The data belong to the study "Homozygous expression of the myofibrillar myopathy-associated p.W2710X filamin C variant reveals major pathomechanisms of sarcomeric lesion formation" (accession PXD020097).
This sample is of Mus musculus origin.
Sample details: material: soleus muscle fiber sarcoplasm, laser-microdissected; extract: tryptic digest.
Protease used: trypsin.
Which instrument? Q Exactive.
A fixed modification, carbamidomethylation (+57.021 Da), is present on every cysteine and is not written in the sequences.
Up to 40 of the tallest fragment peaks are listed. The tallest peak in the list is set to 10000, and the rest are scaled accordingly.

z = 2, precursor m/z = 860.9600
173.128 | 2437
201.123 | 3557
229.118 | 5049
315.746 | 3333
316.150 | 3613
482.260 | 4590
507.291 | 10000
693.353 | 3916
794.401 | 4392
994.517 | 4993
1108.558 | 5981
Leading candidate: LSVEALNSLTGEFK(+27.99)GK (about even)
Marked peaks: y4+ 507.291; y10+ 1108.558; int. VE 229.118; y9+ 994.517; b5-H2O+ 482.260; y7+ 794.401; y6+ 693.353; int. SVE 316.150; b2+ 201.123; a2+ 173.128